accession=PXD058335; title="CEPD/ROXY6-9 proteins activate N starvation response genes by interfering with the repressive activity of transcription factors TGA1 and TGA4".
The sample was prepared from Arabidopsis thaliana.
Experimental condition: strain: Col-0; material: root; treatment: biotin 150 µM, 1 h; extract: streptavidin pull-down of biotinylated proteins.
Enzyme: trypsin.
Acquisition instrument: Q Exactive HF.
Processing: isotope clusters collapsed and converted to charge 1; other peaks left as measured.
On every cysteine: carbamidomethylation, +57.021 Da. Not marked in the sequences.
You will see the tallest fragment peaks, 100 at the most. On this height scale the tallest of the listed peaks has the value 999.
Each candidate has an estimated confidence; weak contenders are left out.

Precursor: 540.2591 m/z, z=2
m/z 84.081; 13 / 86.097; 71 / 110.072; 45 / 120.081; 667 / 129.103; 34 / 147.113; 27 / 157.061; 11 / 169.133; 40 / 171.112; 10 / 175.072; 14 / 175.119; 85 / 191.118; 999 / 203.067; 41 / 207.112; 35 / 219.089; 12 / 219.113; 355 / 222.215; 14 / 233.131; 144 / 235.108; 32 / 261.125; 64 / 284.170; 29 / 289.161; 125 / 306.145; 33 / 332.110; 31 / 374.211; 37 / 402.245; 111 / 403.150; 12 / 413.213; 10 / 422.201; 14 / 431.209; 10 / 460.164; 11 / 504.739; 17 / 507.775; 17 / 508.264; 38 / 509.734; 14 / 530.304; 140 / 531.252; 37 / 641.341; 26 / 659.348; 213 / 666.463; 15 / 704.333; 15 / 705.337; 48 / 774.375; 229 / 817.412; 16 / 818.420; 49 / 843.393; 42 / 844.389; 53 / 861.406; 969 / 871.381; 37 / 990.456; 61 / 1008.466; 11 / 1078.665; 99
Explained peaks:
175.119 → y1 +R
289.161 → y2 +N
402.245 → y3 +I
530.304 → y4 +Q
659.348 → y5 +E
774.375 → y6 +D
861.406 → y7 +S
431.209 → y7 2+
1008.466 → y8 +F
504.739 → y8 2+
219.113 → b2 +AF
306.145 → b3 +S
641.341 → y5-H2O
843.393 → y7-H2O
422.201 → y7-H2O 2+
990.456 → y8-H2O
191.118 → a2
531.252 → precursor-H2O 2+
175.072 → internal SD-CO
203.067 → internal SD
207.112 → internal FS-CO
235.108 → internal FS
332.110 → internal SDE
460.164 → internal SDEQ
86.097 → immonium L/I
120.081 → immonium F
Rank 1: AFSDEQINR
Estimated confidence: 0.99
Molecular formula: C45H70N14O17 | Share of listed intensity explained: 83% | Precursor neutral mass: 1078.504 Da | Residues the ladder does not order: none